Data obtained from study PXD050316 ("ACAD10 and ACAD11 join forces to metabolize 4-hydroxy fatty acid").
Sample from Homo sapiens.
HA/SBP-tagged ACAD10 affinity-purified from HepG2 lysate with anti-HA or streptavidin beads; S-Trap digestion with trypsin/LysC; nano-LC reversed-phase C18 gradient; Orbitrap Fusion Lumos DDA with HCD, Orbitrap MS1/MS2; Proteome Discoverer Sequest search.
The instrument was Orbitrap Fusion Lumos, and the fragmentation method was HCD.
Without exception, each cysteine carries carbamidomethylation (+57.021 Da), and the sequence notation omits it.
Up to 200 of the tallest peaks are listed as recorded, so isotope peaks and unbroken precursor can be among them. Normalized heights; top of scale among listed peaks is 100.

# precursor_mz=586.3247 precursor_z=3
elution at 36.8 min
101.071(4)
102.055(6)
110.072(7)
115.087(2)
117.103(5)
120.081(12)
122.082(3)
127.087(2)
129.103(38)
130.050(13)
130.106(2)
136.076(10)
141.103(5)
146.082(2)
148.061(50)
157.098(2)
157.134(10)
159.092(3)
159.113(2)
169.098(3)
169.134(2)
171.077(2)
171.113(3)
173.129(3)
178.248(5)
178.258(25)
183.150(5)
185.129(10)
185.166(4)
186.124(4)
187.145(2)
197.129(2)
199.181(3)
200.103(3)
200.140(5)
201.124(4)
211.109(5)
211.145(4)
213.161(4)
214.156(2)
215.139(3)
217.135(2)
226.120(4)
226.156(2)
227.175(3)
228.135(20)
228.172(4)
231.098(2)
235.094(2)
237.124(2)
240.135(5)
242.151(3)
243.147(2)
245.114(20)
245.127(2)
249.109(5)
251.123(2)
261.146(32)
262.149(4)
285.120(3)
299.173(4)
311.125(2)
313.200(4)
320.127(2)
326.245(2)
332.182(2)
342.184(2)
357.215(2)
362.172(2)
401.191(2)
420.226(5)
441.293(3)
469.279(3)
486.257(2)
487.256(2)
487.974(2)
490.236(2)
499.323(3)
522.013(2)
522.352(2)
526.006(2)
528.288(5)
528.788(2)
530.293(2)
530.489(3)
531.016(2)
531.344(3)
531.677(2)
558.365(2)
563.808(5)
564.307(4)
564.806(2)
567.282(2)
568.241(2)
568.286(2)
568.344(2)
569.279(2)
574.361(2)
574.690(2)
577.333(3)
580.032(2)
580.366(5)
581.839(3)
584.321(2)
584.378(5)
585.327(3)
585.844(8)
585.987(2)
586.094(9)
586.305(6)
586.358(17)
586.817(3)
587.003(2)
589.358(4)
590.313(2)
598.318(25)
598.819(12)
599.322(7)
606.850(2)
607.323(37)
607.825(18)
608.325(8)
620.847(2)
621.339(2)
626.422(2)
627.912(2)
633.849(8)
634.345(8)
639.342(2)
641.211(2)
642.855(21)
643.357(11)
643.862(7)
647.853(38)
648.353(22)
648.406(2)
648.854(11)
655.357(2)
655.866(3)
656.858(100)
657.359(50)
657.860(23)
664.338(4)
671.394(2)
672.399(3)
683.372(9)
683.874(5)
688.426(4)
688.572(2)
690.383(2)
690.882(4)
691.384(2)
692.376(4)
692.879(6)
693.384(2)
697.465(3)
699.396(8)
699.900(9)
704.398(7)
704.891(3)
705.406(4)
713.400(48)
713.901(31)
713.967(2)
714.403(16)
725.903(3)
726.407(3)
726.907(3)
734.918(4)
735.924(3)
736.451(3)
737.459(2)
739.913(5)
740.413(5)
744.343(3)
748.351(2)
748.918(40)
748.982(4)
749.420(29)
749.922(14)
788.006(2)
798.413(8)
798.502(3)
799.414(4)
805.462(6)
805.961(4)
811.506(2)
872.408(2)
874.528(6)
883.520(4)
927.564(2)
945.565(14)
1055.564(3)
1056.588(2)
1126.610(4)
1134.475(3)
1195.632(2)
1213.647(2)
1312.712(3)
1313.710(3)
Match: VGRKPPTFGDASVIALE
How sure: 0.99
Monoisotopic mass: 1755.9519 Da
Protein: ATP synthase F(1) complex subunit gamma, mitochondrial (ATP5F1C, P36542)
Order taken from the database: V1-G2, P5-T7, G9-D10
Labelled peaks:
| m/z | ion |
|---|---|
| 102.055 | immonium E |
| 120.081 | immonium F |
| 129.103 | a2 |
| 130.050 | y1-H2O |
| 130.106 | a2 iso1 |
| 148.061 | y1 |
| 157.098 | b2 |
| 157.134 | internal IA-CO |
| 185.129 | internal IA |
| 185.166 | internal VI-CO |
| 213.161 | internal VI |
| 226.156 | internal KP |
| 261.146 | y2 |
| 262.149 | y2 iso1 |
| 313.200 | b3 |
| 320.127 | internal FGD |
| 332.182 | y3 |
| 441.293 | b4 |
| 528.288 | b10^2 |
| 528.788 | b10^2 iso1 |
| 563.808 | b11^2 |
| 564.307 | b11^2 iso1 |
| 564.806 | b11^2 iso2 |
| 598.318 | b12-H2O^2 |
| 598.819 | b12-H2O^2 iso1 |
| 599.322 | b12-H2O^2 iso2 |
| 607.323 | b12^2 |
| 607.825 | b12^2 iso1 |
| 608.325 | b12^2 iso2 |
| 647.853 | b13-H2O^2 |
| 648.353 | b13-H2O^2 iso1 |
| 648.854 | b13-H2O^2 iso2 |
| 656.858 | b13^2 |
| 657.359 | b13^2 iso1 |
| 657.860 | b13^2 iso2 |
| 704.398 | b14-H2O^2 |
| 713.400 | b14^2 |
| 713.901 | b14^2 iso1 |
| 714.403 | b14^2 iso2 |
| 736.451 | b7 |
| 737.459 | b7 iso1 |
| 739.913 | b15-H2O^2 |
| 740.413 | b15-H2O^2 iso1 |
| 748.918 | b15^2 |
| 749.420 | b15^2 iso1 |
| 749.922 | b15^2 iso2 |
| 805.462 | b16^2 |
| 805.961 | b16^2 iso1 |
| 883.520 | b8 |
| 1055.564 | b10 |
| 1126.610 | b11 |
| 1195.632 | b12-H2O |
| 1213.647 | b12 |
| 1312.712 | b13 |
| 1313.710 | b13 iso1 |